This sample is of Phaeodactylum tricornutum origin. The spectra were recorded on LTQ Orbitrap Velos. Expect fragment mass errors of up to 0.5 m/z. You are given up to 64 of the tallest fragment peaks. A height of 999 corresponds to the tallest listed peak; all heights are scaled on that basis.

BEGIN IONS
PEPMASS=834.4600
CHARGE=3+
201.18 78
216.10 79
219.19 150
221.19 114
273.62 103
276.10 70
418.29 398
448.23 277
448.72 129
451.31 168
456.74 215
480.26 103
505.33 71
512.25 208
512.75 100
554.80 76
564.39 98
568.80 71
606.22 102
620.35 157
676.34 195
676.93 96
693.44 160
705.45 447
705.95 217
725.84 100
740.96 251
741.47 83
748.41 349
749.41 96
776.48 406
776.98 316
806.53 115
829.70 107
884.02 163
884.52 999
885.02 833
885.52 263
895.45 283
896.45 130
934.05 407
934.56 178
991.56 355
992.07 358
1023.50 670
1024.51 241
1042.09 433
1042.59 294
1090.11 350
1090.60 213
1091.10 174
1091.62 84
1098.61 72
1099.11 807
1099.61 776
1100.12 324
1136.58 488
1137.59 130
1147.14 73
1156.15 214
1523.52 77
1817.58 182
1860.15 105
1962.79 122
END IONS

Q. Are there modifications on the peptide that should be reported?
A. Yes, the following: an iTRAQ 8-plex tag on the N-terminus, oxidation on P1, an iTRAQ 8-plex tag on K4, phosphorylation on Y5 and an iTRAQ 8-plex tag on K13.

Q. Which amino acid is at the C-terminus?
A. That is lysine (K).

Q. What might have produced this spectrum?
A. [iTRAQ8plex]-P[Oxidation]EAK[iTRAQ8plex]Y[Phospho]ANQFIALK[iTRAQ8plex] (98%)

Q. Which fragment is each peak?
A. 418.29 = b1 | 448.23 = y5(2+) | 451.31 = y1 | 512.25 = y6(2+) | 564.39 = y2 | 748.41 = y4 | 749.41 = y4 isotope | 895.45 = y5 | 896.45 = y5 isotope | 934.05 = b10(2+) | 1023.50 = y6 | 1024.51 = y6 isotope | 1042.59 = y12(2+)

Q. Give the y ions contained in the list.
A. y1, y2, y4, y5, y6 and y12.